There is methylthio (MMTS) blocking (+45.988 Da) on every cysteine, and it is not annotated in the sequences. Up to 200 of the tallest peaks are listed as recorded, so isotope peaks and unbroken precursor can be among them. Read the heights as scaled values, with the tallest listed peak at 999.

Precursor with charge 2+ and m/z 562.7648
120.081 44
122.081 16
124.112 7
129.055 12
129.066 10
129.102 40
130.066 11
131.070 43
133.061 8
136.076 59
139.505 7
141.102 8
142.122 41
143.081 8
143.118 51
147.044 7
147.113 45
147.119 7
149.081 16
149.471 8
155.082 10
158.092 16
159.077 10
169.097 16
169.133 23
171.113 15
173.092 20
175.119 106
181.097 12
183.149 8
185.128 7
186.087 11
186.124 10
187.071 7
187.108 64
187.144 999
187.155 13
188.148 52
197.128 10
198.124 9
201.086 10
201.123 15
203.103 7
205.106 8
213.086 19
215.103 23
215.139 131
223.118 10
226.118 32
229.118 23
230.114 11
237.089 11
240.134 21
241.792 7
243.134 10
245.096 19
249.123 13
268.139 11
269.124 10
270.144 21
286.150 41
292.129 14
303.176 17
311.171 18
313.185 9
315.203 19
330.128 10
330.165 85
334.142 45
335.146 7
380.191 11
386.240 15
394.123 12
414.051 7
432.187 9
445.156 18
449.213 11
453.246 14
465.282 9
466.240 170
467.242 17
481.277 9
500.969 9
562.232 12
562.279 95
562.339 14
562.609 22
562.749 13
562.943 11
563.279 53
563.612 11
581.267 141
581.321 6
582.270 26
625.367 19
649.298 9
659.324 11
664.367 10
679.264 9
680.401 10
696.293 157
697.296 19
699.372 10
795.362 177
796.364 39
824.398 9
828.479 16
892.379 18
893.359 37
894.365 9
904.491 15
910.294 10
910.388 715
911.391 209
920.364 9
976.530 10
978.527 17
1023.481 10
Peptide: TIDVDDYQR 99%
Species: Marchantia polymorpha
Measured neutral mass: 1123.515 Da
Interpreted peaks: y_1 at 175.119; y_2 at 303.176; y_3 at 466.240; y_4 at 581.267; y_5 at 696.293; y_6 at 795.362; y_7 at 910.388; y_8 at 1023.481; b_2 at 215.139; b_3 at 330.165; y_1-NH3 at 158.092; y_2-NH3 at 286.150; y_3-NH3 at 449.213; y_5-NH3 at 679.264; y_7-H2O at 892.379; y_7-NH3 at 893.359; b_2-H2O at 197.128; a_2 at 187.144; DV-CO internal at 187.108; ID-CO internal at 201.123; DV internal at 215.103; ID internal at 229.118; YQ internal at 292.129; DVD internal at 330.128; DDY internal at 394.123; DVDD internal at 445.156; imm Y at 136.076; a_2 13C at 188.148; y_3 13C at 467.242; y_4 13C at 582.270; y_5 13C at 697.296; y_6 13C at 796.364; y_7-NH3 13C at 894.365; y_7 13C at 911.391

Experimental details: The biological material was derived from Marchantia polymorpha. The protease here was trypsin. Spectra were recorded on Orbitrap Exploris 480 using HCD fragmentation.